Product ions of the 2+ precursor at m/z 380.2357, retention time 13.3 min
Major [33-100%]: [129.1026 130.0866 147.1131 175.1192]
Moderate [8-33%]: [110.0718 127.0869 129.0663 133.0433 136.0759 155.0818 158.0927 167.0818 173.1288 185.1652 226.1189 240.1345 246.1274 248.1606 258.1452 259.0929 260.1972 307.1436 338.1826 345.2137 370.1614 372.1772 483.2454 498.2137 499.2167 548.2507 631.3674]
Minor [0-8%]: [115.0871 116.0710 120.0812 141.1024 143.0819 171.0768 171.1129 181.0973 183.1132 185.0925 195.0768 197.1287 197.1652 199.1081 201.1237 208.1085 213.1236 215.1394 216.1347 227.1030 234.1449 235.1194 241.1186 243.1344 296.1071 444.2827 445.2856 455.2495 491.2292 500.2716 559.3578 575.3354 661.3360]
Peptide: LSAEVIK (0.35); alternatively LGSELIK (0.05); alternatively LGSEILK (0.05); alternatively IGSEILK (0.05)
Observed mass: 758.457 Da
Peak assignments (top candidate):
147.1131 y1
260.1972 y2
201.1237 b2
500.2716 b5
129.1026 y1-H2O
130.0866 y1-NH3
183.1132 b2-H2O
173.1288 a2

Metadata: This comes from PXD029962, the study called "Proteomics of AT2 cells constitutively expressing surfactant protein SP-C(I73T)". The biological material was derived from Mus musculus. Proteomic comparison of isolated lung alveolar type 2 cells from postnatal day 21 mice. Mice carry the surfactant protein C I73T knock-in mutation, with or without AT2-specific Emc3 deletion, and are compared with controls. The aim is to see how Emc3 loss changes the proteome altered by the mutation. The sample: strain: C57BL/6J; material: isolated lung alveolar type 2 cells; genotype: Sftpc I73T knock-in with Emc3 deletion in AT2 cells (I73T/CreERT;Emc3 flox/flox). Proteins were subjected to digestion with trypsin. How were the spectra acquired? On Q Exactive HF, using HCD.